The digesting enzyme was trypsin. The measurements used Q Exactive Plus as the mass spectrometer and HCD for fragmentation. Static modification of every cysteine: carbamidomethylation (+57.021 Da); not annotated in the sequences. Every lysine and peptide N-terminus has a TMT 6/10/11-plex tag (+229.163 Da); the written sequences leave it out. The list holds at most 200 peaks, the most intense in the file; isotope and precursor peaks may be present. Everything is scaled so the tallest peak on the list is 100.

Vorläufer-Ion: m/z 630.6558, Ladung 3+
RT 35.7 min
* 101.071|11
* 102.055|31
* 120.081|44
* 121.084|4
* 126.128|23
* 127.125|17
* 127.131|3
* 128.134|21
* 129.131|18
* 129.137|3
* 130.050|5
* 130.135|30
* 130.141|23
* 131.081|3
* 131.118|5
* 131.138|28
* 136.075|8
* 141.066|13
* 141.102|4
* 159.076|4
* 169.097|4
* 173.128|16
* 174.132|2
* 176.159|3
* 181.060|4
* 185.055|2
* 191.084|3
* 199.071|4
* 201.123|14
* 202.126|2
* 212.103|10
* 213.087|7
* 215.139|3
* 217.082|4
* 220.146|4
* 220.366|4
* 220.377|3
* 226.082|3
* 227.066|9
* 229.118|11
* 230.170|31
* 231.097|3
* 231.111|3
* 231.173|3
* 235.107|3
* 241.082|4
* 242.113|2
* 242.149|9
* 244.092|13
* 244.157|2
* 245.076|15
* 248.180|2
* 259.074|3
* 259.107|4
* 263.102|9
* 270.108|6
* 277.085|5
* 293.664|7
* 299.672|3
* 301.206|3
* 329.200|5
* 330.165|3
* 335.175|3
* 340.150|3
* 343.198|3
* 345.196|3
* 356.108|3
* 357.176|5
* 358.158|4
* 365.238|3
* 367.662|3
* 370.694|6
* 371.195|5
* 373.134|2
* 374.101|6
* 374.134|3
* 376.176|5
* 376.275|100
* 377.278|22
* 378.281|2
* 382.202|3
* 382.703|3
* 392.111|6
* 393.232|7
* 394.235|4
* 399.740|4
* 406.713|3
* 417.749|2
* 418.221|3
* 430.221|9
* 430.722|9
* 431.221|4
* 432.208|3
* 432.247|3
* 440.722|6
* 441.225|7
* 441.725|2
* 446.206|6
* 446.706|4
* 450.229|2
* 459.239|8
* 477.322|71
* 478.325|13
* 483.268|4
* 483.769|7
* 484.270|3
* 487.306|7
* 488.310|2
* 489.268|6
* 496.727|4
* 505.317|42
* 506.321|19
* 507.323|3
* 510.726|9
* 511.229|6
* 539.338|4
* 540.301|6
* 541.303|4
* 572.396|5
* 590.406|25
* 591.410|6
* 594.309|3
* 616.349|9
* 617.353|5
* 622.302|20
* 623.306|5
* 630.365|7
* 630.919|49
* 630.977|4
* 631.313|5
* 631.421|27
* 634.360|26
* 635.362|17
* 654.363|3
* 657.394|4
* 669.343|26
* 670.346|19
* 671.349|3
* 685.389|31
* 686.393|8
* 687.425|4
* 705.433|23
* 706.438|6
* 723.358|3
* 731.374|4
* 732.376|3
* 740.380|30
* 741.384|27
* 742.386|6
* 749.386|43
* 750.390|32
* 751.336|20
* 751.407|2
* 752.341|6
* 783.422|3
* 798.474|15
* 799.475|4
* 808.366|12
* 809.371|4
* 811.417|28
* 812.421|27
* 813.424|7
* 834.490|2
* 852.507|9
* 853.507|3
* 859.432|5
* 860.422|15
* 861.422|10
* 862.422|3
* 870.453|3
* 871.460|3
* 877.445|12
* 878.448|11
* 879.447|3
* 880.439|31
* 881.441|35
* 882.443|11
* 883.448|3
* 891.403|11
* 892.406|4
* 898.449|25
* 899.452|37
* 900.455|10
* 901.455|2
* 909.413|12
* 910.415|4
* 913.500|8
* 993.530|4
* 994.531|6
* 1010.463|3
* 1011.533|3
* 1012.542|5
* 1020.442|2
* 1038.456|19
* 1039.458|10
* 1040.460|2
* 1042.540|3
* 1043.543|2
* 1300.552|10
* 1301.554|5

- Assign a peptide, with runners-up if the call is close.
  DNYEGTEFDLTK (prob. 0.99)

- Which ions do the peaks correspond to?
  - y1, 376.275
- y2, 477.322
- y3, 590.406
- y4, 705.433
- y5, 852.507
- b1, 345.196
- b2, 459.239
- b3, 622.302
- b5, 808.366
- b6, 909.413
- b7, 1038.456
- b9, 1300.552
- y3-H2O, 572.396
- y4-H2O, 687.425
- y5-H2O, 834.490
- y5-H2O++, 417.749
- b2-H2O, 441.225
- b6-H2O, 891.403
- b7-H2O, 1020.442
- a3, 594.309
- a7, 1010.463
- internal DLT, 330.165
- imm(E), 102.055
- imm(F), 120.081
- imm(Y), 136.075
- intact tag, 230.170
- reporter ion, 126.128
- reporter ion, 127.125
- reporter ion, 127.131
- reporter ion, 128.134
- reporter ion, 129.131
- reporter ion, 129.137
- reporter ion, 130.135
- reporter ion, 130.141
- reporter ion, 131.138
- imm(F) isotope, 121.084
- intact tag isotope, 231.173
- y1 isotope, 377.278
- y1 2nd isotope, 378.281
- y2 isotope, 478.325
- y3 isotope, 591.410
- b3 isotope, 623.306
- y4 isotope, 706.438
- b5 isotope, 809.371
- y5 isotope, 853.507
- b6-H2O isotope, 892.406
- b6 isotope, 910.415
- b7 isotope, 1039.458
- b7 2nd isotope, 1040.460
- b9 isotope, 1301.554
Apparently also in the isolation window: YFEAASLQDEEK [z=3] - y2 505.317, b2 540.301, y3 634.360, b3 669.343, b4 740.380, y4 749.386, b5 811.417, y5 877.445, b6 898.449, b7 1011.533